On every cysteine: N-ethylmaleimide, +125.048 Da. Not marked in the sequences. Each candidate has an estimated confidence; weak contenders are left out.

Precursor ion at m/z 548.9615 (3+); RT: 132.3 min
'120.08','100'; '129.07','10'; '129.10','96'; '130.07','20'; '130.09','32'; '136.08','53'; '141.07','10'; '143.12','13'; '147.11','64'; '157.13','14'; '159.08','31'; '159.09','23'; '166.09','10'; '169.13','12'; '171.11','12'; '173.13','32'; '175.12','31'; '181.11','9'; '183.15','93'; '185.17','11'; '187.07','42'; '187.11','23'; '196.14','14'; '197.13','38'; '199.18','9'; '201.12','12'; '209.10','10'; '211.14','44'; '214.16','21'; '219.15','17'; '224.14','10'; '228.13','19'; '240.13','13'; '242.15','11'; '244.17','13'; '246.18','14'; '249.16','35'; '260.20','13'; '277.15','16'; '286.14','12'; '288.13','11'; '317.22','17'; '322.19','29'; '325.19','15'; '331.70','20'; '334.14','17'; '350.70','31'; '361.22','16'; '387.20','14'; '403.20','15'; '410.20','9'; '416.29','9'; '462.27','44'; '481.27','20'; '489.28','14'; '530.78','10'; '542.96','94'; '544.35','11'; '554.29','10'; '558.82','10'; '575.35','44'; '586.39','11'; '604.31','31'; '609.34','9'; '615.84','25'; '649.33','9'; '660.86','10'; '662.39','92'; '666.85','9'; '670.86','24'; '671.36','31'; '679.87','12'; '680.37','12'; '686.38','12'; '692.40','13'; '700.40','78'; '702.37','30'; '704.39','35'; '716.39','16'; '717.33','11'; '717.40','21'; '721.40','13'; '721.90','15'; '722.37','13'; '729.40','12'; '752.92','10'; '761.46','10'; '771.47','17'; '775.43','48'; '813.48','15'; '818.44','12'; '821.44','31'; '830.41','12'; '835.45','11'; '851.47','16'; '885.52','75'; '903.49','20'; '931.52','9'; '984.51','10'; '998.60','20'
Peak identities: {"175.12": "y1 +R", "361.22": "y3 +SV", "462.27": "y4 +T", "575.35": "y5 +L", "704.39": "y6 +E", "775.43": "y7 +A", "903.49": "y8 +Q", "609.34": "y10²⁺ +KW", "666.85": "y11²⁺ +D", "702.37": "y12²⁺ +A", "242.15": "b2 +QL", "686.38": "y6-H2O", "224.14": "b2-H2O", "410.20": "b4-H2O", "214.16": "a2", "542.96": "p-H2O³⁺", "159.09": "imm(W)"}
Peptide: QLADKWQAELTSVR, almost certain
Modified residues: none
Formula: C72H117N21O23
Theoretical neutral mass: 1643.8631 Da
Mass error: -0.3 ppm
From protein: Nucleoprotein TPR (Mgtor, A1Z8P9)
Organism: Drosophila melanogaster
Order not fixed by the main ion series: Q1-L2, K5-W6, S12-V13

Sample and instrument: Source species: Drosophila melanogaster. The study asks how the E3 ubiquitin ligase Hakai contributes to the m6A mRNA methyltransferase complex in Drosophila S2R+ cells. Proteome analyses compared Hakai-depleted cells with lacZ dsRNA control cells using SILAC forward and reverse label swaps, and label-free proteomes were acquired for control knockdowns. Sample conditions: strain: S2R+; material: cells; genotype: control knockdown (lacZ dsRNA). The proteins were cleaved with trypsin. Run on Q Exactive Plus, fragmented with HCD.